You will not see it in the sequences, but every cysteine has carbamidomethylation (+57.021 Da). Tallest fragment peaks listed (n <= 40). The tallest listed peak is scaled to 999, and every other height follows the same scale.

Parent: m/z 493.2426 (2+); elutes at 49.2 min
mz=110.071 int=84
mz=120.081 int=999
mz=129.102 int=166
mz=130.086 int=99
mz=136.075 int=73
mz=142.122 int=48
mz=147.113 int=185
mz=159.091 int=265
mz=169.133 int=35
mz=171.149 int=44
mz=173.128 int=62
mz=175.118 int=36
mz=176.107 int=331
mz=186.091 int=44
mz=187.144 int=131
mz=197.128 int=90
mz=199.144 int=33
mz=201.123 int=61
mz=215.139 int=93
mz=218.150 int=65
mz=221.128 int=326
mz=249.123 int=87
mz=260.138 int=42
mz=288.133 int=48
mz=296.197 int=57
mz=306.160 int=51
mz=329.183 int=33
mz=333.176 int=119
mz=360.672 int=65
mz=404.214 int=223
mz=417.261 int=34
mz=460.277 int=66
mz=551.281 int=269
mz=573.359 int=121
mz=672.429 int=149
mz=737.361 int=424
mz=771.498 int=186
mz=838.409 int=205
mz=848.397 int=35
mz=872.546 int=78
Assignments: 147.113: y1; 333.176: y3; 404.214: y4; 551.281: y5; 737.361: y6; 838.409: y7; 249.123: b2; 129.102: y1-H2O; 130.086: y1-NH3; 360.672: y6-NH3++; 221.128: a2; 260.138: internal TW-CO; 288.133: internal TW; 120.081: F immonium; 159.091: W immonium
Call: FTWFAGEK (confidence 0.99)
Precursor mass error: +0.1 ppm | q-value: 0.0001 | Protein match: Glutathione S-transferase Mu 5 (Gstm5, P48774) | Residues: 148-155 | Taxon: Mus musculus | Residues whose order the peaks leave open: G6-E7

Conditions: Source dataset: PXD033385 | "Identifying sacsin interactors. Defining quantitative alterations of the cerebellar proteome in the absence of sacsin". The study's record names Homo sapiens and Mus musculus. Sample details: strain: C57BL/6; material: cerebellum; genotype: wild type; extract: whole tissue lysate (8 M urea); method: Orbitrap Exploris 480. The digestion used trypsin. The spectra were recorded with HCD fragmentation.